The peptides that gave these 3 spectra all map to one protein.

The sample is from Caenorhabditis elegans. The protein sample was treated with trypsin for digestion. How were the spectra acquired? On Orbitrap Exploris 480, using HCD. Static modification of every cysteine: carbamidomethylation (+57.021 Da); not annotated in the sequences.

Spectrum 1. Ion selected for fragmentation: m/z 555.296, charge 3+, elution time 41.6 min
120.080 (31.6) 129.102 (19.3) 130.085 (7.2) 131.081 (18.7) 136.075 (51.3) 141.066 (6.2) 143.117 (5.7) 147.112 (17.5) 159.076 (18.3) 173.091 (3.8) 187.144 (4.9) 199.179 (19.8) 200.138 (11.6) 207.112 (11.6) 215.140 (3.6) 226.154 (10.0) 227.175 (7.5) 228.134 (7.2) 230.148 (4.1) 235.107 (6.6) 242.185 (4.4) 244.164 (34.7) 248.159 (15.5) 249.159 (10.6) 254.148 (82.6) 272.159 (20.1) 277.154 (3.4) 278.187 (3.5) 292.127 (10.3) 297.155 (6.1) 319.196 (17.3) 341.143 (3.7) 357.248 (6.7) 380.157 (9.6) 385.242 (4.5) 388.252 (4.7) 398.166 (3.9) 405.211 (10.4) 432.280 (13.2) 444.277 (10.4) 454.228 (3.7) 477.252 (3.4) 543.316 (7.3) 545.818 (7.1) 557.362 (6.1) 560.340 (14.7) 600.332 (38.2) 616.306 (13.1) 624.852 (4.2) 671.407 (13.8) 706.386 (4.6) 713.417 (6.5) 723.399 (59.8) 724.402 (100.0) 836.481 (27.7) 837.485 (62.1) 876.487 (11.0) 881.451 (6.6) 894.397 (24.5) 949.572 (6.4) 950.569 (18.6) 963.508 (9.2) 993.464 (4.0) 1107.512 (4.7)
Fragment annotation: [(147.11, "y1"), (244.16, "y2"), (357.25, "y3"), (444.28, "y4"), (557.36, "y5"), (671.41, "y6"), (242.19, "b2"), (616.31, "b5"), (894.40, "b7"), (993.46, "b8"), (1107.51, "b9"), (129.10, "y1-H2O"), (130.09, "y1-NH3"), (226.15, "y2-H2O"), (136.08, "Imm-Y")]
First choice: KLMQDYDVNISIPK (prob. 0.99)

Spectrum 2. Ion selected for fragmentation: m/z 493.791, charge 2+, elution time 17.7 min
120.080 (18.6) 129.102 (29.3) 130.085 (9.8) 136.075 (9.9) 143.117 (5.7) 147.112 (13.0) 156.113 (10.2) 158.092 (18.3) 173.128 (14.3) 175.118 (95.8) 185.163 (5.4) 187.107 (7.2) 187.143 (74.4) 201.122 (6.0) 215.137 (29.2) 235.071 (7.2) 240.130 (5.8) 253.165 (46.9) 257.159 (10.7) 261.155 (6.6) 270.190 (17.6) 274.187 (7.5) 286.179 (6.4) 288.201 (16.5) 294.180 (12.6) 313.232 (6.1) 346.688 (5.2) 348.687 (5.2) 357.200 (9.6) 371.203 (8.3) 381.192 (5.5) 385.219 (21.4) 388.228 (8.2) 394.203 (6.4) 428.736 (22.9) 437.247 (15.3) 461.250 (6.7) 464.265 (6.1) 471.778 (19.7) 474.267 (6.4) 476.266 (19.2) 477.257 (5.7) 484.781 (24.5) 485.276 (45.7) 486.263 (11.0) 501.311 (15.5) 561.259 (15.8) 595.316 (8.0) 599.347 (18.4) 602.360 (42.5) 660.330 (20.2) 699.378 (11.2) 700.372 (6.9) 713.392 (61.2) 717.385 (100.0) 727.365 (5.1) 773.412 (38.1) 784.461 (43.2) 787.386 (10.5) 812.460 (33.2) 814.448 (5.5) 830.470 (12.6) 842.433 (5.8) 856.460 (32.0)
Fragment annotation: [(175.12, "y1"), (274.19, "y2"), (388.23, "y3"), (501.31, "y4"), (602.36, "y5"), (717.39, "y6"), (437.25, "y7++"), (270.19, "b2"), (385.22, "b3"), (486.26, "b4"), (599.35, "b5"), (713.39, "b6"), (357.20, "b6++"), (812.46, "b7"), (158.09, "y1-NH3"), (257.16, "y2-NH3"), (371.20, "y3-NH3"), (699.38, "y6-H2O"), (856.46, "y7-NH3"), (428.74, "y7-NH3++"), (253.17, "b2-NH3"), (348.69, "b6-NH3++"), (784.46, "a7"), (484.78, "p-H2O++"), (485.28, "p-NH3++"), (187.14, "internal TL-CO"), (215.14, "internal TL")]
First choice: LRDTLNVR (prob. 0.99)

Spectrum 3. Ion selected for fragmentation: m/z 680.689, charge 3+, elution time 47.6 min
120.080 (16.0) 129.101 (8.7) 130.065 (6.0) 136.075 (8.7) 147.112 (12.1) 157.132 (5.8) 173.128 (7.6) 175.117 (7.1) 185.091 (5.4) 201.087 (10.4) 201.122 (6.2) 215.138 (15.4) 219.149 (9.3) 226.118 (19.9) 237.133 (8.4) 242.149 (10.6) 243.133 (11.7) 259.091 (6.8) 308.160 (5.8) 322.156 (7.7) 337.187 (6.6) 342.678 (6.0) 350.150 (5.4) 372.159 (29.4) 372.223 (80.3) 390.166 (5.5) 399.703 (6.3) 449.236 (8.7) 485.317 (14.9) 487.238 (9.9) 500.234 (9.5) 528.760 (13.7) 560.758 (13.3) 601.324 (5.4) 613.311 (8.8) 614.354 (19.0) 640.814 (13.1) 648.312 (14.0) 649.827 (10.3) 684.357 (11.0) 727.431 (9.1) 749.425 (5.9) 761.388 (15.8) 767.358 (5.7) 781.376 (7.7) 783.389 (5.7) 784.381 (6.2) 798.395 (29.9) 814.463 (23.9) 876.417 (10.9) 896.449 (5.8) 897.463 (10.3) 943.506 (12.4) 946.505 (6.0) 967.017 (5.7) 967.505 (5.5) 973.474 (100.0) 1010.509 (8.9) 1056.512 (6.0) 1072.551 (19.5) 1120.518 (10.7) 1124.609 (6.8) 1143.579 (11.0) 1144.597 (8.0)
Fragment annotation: [(147.11, "y1"), (372.22, "y3"), (614.35, "y5"), (727.43, "y6"), (814.46, "y7"), (943.51, "y8"), (1072.55, "y9"), (1143.58, "y10"), (242.15, "b2"), (500.23, "b4"), (613.31, "b5"), (684.36, "b6"), (798.40, "b7"), (897.46, "b8"), (129.10, "y1-H2O"), (781.38, "b7-NH3")]
First choice: IQEELANVAEESIEIPQK (prob. 0.99)

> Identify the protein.
K Homology domain-containing protein (vgln-1, Q17832).

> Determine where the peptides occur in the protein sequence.
IQEELANVAEESIEIPQK (629-646), LRDTLNVR (736-743), KLMQDYDVNISIPK (952-965).

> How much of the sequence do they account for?
In residues: 40 of 1220, or 3%.